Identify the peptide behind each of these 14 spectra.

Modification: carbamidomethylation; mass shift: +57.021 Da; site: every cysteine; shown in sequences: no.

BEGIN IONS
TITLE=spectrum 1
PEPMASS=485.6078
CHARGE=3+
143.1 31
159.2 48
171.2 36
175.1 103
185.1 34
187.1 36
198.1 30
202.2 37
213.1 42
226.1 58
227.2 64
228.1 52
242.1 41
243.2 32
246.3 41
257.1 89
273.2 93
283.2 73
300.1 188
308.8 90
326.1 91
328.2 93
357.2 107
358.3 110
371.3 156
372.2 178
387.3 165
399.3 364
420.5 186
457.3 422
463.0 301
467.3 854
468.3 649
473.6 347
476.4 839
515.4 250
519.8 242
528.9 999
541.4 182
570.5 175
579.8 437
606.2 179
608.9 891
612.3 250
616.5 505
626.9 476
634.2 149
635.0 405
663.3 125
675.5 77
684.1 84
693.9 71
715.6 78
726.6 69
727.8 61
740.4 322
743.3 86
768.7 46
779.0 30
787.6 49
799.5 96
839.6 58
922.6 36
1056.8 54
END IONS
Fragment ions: 246.3 y2 +VK, 515.4 y5 +VGI, 616.5 y6 +T, 308.8 y6²⁺, 715.6 y7 +V, 358.3 y7²⁺, 528.9 y10²⁺ +PDE, 635.0 y12²⁺ +LV, 187.1 b2 +GE, 300.1 b3 +L, 399.3 b4 +V, 740.4 b7 +PDE, 839.6 b8 +V, 420.5 b8²⁺, 159.2 a2
Rank 1: GELVPDEVTVGIVK
How sure: 0.99
From protein: Adenylate kinase (adk, P65201)

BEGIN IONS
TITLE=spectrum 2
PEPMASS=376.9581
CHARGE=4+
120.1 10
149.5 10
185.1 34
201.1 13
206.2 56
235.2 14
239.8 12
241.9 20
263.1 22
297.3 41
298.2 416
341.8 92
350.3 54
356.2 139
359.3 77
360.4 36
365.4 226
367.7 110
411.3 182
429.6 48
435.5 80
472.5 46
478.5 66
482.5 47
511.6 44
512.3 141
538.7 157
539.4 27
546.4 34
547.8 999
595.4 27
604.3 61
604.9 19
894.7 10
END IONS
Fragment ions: 547.8 y8²⁺, 604.3 y9²⁺ +L, 185.1 b2 +IA, 298.2 b3 +I, 411.3 b4 +L, 538.7 y8-H2O²⁺, 595.4 y9-H2O²⁺, 120.1 Imm-F
Rank 1: IAILFYDFEVFK
How sure: 0.90
From protein: Putative phage DNA polymerase (CV021_09265, A0A2S6D4T2)

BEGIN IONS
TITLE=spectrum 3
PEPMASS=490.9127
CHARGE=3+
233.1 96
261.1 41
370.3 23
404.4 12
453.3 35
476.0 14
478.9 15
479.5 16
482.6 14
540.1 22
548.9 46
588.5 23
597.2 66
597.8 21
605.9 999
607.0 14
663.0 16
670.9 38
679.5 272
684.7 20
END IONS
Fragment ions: 370.3 y6²⁺, 548.9 y9²⁺ +QND, 605.9 y10²⁺ +N, 679.5 y11²⁺ +F, 453.3 y11³⁺, 261.1 b2 +LF, 233.1 a2
Rank 1: LFNQNDSVKYDK
How sure: 0.90
From protein: 5-methyltetrahydropteroyltriglutamate--homocysteine methyltransferase (metE, A6QE38)

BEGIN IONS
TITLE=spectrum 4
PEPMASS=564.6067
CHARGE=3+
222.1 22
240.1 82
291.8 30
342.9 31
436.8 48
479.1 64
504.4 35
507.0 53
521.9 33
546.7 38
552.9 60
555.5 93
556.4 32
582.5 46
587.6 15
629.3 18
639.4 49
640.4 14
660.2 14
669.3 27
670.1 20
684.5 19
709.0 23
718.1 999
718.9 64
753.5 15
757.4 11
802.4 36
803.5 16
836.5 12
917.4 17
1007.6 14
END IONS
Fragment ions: 582.5 y4, 639.4 y5 +G, 802.4 y6 +Y, 917.4 y7 +D, 718.1 y11²⁺, 479.1 y11³⁺, 521.9 y12³⁺ +K, 555.5 b9²⁺, 709.0 y11-H2O²⁺, 240.1 b2-H2O, 436.8 b7-H2O²⁺, 640.4 y5 iso1, 803.5 y6 iso1
Rank 1: EKPYEKDYGPFYR
How sure: 0.99
From protein: Putative formate dehydrogenase SAV2309 (SAV2309, Q931G2)

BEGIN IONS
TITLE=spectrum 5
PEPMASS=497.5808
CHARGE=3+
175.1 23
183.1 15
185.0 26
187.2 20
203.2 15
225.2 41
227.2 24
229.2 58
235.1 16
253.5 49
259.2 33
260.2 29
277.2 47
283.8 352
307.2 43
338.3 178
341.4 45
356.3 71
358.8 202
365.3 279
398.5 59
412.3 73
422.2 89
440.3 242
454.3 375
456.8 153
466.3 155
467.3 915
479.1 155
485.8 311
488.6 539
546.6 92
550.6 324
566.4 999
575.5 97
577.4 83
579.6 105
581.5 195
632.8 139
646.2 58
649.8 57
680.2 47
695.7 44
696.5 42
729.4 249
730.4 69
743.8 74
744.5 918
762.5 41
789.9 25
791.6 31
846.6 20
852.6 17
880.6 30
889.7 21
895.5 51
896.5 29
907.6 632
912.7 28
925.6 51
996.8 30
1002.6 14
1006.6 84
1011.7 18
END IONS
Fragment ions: 338.3 y2 +YR, 467.3 y3 +E, 566.4 y4 +V, 283.8 y4²⁺, 729.4 y5 +Y, 365.3 y5²⁺, 1006.6 y8 +GGY, 187.2 b2 +EG, 762.5 b8, 925.6 b9 +Y, 577.4 b11²⁺ +VE, 466.3 y7-H2O²⁺, 454.3 b9-H2O²⁺ or y12³⁺, 730.4 y5 iso1
Rank 1: EGLKGGGYYVEYR
How sure: 0.99
From protein: Aerobic glycerol-3-phosphate dehydrogenase (glpD, Q99UH2)

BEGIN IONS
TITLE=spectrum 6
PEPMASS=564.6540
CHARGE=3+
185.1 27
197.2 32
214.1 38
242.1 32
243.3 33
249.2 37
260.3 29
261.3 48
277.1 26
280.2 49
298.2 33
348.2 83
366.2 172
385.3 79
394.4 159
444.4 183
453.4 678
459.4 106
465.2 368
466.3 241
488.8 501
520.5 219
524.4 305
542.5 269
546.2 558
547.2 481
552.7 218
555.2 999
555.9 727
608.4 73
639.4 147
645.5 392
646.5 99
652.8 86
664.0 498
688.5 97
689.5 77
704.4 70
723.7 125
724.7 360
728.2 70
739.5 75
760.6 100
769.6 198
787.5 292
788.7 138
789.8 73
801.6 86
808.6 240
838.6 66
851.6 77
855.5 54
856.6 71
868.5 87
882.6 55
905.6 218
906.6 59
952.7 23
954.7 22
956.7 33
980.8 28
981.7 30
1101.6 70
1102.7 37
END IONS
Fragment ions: 260.3 y2 +IK, 459.4 y4 +AQ, 645.5 y6 +SV, 808.6 y7 +Y, 905.6 y8 +P, 453.4 y8²⁺, 1101.6 y10 +PV, 664.0 y12²⁺ +PK, 488.8 y13³⁺ +H, 366.2 b3 +LDH, 688.5 b6 +PKP, 787.5 b7 +V, 394.4 b7²⁺, 524.4 b9²⁺ +PY, 652.8 b12²⁺ +SVA, 444.4 y8-H2O²⁺, 542.5 y10-H2O²⁺, 723.7 y13-H2O²⁺, 348.2 b3-H2O, 608.4 b11-H2O²⁺, 646.5 y6 iso1, 906.6 y8 iso1, 1102.7 y10 iso1
Rank 1: LDHPKPVPYSVAQIK
How sure: 0.99
From protein: Uncharacterized protein (NWMN_1123, A0A0H3KFY5)

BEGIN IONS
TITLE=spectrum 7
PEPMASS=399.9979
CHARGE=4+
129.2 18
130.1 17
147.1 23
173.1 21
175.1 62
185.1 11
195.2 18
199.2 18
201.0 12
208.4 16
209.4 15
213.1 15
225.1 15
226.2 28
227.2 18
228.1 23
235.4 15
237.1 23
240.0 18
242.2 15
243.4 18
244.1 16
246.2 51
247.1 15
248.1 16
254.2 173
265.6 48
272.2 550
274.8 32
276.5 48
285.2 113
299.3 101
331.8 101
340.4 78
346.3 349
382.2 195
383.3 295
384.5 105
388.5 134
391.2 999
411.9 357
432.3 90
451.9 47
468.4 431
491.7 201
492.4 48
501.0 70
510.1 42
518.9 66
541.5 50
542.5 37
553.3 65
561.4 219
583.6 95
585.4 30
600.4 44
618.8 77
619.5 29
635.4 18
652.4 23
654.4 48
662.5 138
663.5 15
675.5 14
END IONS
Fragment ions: 147.1 y1 +K, 432.3 y4 +ALT, 561.4 y5 +E, 662.5 y6 +T, 331.8 y6²⁺, 388.5 y7²⁺ +I, 501.0 y9²⁺ +PQ, 299.3 b5²⁺, 411.9 b7²⁺ +PQ, 468.4 b8²⁺ +I, 518.9 b9²⁺ +T, 346.3 b9³⁺, 583.6 b10²⁺ +E, 663.5 y6 iso1
Rank 1: KKQIVPQITEALTK
How sure: 0.99
From protein: Probable manganese-dependent inorganic pyrophosphatase (ppaC, P65752)

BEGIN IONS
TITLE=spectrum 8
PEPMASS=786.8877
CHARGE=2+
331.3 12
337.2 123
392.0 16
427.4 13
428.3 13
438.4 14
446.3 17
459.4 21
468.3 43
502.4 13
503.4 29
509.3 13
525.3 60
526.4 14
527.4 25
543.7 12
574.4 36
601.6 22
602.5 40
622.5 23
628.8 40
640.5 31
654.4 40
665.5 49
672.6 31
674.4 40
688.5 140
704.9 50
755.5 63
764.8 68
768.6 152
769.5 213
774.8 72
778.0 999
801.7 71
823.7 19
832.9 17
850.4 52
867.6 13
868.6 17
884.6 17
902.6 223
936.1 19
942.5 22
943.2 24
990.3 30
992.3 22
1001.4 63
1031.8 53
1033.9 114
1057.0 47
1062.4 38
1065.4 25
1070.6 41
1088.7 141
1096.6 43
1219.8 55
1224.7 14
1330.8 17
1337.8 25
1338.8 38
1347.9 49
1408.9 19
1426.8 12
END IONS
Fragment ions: 459.4 y4, 574.4 y5 +D, 688.5 y6 +N, 801.7 y7 +I, 902.6 y8 +T, 1031.8 y9 +E, 1088.7 y10 +G, 1219.8 y11 +M, 1347.9 y12 +Q, 674.4 y12²⁺, 884.6 y8-H2O, 1070.6 y10-H2O, 337.2 b3-NH3, 468.3 b4-NH3, 525.3 b5-NH3, 654.4 b6-NH3, 755.5 b7-NH3, 868.6 b8-NH3, 1096.6 b10-H2O, 1224.7 b11-H2O, 1337.8 b12-H2O, 1338.8 b12-NH3, 778.0 p-H2O²⁺, 526.4 b5-NH3 iso1
Rank 1: QPQMGETINDQIAK
How sure: 0.99
From protein: CBS domain DNA-binding protein (NWMN_1599, A0A0H3KH07)

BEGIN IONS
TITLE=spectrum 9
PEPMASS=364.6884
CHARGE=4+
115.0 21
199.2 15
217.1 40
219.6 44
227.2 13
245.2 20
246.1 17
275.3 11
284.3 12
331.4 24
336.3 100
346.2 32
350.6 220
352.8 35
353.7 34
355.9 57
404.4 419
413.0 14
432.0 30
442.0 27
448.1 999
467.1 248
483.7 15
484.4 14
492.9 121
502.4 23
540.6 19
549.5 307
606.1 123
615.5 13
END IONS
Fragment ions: 219.6 y3²⁺ +YKK, 492.9 y7²⁺, 549.5 y8²⁺ +L, 606.1 y9²⁺ +I, 404.4 y9³⁺, 448.1 y10³⁺ +M, 467.1 y11³⁺ +G, 115.0 b2 +GG
Rank 1: GGMILCKEEYKK
How sure: 0.99
From protein: Serine hydroxymethyltransferase (glyA, A6QIV7)

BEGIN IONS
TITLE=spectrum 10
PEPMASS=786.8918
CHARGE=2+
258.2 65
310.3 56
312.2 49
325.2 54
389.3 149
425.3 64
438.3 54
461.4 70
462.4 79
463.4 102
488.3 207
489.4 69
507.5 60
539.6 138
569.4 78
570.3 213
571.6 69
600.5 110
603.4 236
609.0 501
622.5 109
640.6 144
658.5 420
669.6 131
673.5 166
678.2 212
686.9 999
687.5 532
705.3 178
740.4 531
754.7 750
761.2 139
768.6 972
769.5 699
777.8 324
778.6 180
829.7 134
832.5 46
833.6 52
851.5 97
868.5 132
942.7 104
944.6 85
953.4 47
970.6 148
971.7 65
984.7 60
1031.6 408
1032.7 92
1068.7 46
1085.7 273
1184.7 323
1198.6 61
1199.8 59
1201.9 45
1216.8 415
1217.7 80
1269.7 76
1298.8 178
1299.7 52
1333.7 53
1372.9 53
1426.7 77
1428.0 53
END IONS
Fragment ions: 389.3 y3 +NQK, 488.3 y4 +V, 603.4 y5 +D, 740.4 y6 +H, 868.5 y7 +Q, 1031.6 y8 +Y, 1216.8 y10 +GQ, 609.0 y10²⁺, 658.5 y11²⁺ +V, 1372.9 y12 +G, 686.9 y12²⁺, 705.3 b7, 833.6 b8 +Q, 970.6 b9 +H, 1085.7 b10 +D, 1184.7 b11 +V, 1298.8 b12 +N, 1426.7 b13 +Q, 851.5 y7-NH3, 1198.6 y10-H2O, 953.4 b9-NH3, 777.8 p-H2O²⁺, 489.4 y4 iso1, 971.7 b9 iso1, 1032.7 y8 iso1, 1217.7 y10 iso1, 1299.7 b12 iso1
Rank 1: SIGVGQYQHDVNQK
How sure: 0.99
From protein: S1 RNA binding domain protein (NWMN_1969, A0A0H3KHW5)

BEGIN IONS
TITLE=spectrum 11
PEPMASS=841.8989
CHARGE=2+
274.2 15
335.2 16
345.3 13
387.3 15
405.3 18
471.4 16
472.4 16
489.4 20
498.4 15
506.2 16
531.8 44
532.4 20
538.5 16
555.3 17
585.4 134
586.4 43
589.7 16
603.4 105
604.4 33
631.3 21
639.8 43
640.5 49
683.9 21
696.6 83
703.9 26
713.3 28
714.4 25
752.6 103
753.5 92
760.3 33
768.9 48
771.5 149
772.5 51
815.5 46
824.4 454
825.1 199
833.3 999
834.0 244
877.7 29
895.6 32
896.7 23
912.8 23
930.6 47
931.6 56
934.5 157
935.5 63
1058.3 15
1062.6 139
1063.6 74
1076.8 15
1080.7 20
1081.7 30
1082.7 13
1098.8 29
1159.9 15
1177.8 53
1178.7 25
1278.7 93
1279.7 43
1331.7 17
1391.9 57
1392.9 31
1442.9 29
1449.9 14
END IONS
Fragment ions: 498.4 y4, 585.4 y5 +S, 714.4 y6 +E, 771.5 y7 +G, 934.5 y8 +Y, 1062.6 y9 +K, 1177.8 y10 +D, 1278.7 y11 +T, 1391.9 y12 +I, 696.6 y12²⁺, 405.3 b3 +QYI, 1098.8 b9, 274.2 b2-H2O, 603.4 b5-H2O, 895.6 b7-NH3, 1081.7 b9-NH3, 833.3 p-H2O²⁺, 586.4 y5 iso1, 772.5 y7 iso1, 896.7 b7-NH3 iso1, 935.5 y8 iso1, 1063.6 y9 iso1, 1082.7 b9-NH3 iso1, 1178.7 y10 iso1, 1279.7 y11 iso1, 1392.9 y12 iso1
Rank 1: QYITDKYGESYTSK
How sure: 0.99
From protein: DNA topoisomerase 1 (topA, Q99UM1)

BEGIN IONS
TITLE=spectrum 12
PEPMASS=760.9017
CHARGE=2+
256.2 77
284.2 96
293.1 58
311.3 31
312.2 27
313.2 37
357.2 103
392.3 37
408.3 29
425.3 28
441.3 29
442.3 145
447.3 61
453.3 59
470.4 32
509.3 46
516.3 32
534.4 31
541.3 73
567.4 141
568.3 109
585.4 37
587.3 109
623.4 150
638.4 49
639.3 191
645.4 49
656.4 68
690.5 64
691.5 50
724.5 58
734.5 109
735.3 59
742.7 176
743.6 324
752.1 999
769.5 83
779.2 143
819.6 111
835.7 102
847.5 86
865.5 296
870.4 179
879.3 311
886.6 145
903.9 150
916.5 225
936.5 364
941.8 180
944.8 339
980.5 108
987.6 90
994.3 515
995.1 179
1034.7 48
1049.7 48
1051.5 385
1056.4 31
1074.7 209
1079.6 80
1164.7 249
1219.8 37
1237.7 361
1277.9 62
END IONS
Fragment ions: 408.3 y3 +NFK, 509.3 y4 +T, 623.4 y5 +N, 865.5 y7 +IE, 936.5 y8 +A, 1051.5 y9 +D, 1164.7 y10 +L, 1277.9 y11 +I, 357.2 b3 +KDI, 470.4 b4 +L, 585.4 b5 +D, 656.4 b6 +A, 769.5 b7 +I, 847.5 y7-H2O, 453.3 b4-NH3, 567.4 b5-H2O, 638.4 b6-H2O, 442.3 a4, 639.3 b6-NH3 or y11²⁺, 752.1 p-H2O²⁺
Rank 1: KDILDAIENTNFK
How sure: 0.99
From protein: Isoleucine--tRNA ligase (ileS, A0A6A8FAS6)

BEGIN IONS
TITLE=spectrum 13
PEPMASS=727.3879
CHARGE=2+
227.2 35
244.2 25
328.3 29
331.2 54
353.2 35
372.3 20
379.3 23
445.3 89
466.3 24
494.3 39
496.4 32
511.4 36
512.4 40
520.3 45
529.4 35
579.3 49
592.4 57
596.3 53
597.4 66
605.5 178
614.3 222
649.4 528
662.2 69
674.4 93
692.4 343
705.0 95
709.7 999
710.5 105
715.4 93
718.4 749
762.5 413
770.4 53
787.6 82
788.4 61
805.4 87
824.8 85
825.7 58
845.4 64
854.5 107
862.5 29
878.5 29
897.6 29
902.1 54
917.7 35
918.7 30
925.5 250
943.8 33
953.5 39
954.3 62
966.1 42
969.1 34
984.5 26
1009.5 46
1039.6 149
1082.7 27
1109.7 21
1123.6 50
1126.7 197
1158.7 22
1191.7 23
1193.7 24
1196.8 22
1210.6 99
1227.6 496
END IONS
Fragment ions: 244.2 y2 +PK, 331.2 y3 +S, 445.3 y4 +N, 592.4 y5 +F, 649.4 y6 +G, 762.5 y7 +L, 925.5 y8 +Y, 1039.6 y9 +N, 520.3 y9²⁺, 1126.7 y10 +S, 1227.6 y11 +T, 614.3 y11²⁺, 328.3 b3 +ILT, 529.4 b5 +SN, 692.4 b6 +Y, 805.4 b7 +L, 862.5 b8 +G, 1009.5 b9 +F, 1123.6 b10 +N, 605.5 y11-H2O²⁺, 512.4 b5-NH3, 674.4 b6-H2O, 787.6 b7-H2O, 845.4 b8-NH3, 1193.7 b11-NH3, 1210.6 b11 or y11-NH3, 718.4 p-H2O²⁺
Rank 1: ILTSNYLGFNSPK
How sure: 0.99
From protein: Uncharacterized protein (NWMN_2386, A0A0H3KIS6)

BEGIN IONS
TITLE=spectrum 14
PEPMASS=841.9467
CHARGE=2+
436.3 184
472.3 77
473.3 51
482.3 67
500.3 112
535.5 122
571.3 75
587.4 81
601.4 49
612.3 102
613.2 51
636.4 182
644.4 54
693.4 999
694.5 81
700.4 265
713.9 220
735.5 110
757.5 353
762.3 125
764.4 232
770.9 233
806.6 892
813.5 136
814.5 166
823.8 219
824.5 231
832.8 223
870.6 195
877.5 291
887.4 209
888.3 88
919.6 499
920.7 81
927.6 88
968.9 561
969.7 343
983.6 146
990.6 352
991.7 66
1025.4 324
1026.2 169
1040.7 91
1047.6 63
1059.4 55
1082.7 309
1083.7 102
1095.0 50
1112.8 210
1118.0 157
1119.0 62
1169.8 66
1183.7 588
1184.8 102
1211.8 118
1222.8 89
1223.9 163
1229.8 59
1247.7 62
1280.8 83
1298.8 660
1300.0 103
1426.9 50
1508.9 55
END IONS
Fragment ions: 436.3 y4, 535.5 y5 +V, 636.4 y6 +T, 693.4 y7 +G, 806.6 y8 +L, 919.6 y9 +I, 1082.7 y10 +Y, 1183.7 y11 +T, 1298.8 y12 +D, 1426.9 y13 +K, 713.9 y13²⁺, 770.9 y14²⁺ +N, 500.3 b5, 601.4 b6 +T, 764.4 b7 +Y, 877.5 b8 +I, 990.6 b9 +L, 1047.6 b10 +G, 1247.7 b12 +TV, 1508.9 b15 +GGF, 1280.8 y12-H2O, 482.3 b5-H2O, 1229.8 b12-H2O, 472.3 a5, 832.8 p-H2O²⁺, 694.5 y7 iso1, 920.7 y9 iso1, 991.7 b9 iso1, 1083.7 y10 iso1, 1184.8 y11 iso1, 1300.0 y12 iso1
Rank 1: AANKDTYILGTVGGFR
How sure: 0.99
From protein: 5-methyltetrahydrofolate-homocysteine methyltransferase (metH, A0A0H3KAS5)

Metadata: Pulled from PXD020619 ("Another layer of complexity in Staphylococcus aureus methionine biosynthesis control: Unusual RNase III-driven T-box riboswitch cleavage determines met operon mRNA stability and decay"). Species of origin: Staphylococcus aureus subsp. aureus str. Newman. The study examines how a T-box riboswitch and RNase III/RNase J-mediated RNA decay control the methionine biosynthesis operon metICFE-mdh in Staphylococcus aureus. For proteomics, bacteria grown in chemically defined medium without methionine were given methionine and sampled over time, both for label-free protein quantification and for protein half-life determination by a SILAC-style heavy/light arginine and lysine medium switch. The digesting enzyme was trypsin. Fragment m/z values are accurate only to about 0.5.